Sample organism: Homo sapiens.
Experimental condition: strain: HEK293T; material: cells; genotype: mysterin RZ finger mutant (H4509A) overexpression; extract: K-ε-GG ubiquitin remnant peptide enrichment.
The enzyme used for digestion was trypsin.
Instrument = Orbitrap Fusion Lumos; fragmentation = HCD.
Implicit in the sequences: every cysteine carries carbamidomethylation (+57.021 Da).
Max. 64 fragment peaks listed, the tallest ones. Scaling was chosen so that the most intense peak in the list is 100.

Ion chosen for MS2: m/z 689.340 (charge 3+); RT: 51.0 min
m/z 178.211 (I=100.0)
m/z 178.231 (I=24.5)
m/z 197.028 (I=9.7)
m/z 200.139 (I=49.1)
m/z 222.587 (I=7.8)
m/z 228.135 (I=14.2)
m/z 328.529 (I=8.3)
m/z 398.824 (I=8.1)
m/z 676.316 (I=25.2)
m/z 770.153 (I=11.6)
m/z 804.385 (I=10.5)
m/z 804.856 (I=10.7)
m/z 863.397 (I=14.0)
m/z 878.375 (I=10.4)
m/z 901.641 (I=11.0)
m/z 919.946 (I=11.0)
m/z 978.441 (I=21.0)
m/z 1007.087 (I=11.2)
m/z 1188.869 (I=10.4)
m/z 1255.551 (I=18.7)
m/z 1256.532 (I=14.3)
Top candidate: NILVEK[GG]NYTNSPEESSK, 90%
Calculated mass: 2064.9964 Da | Share of listed intensity explained: 41% | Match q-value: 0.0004 | Protein match: Protein IMPACT (IMPACT, Q9P2X3) | Residues: 287-303 | Protein's organism: Homo sapiens | Observed mass: 2064.998 Da | Order not shown by the fragments: N1-I2, V4-K6, N7-Y8, T9-S11, P12-K17
Assignments:
- 676.32: y6
- 978.44: y9
- 1255.55: y11
- 863.40: y14^2+
- 919.95: y15^2+
- 228.14: b2
- 804.86: y13-H2O^2+
- 200.14: a2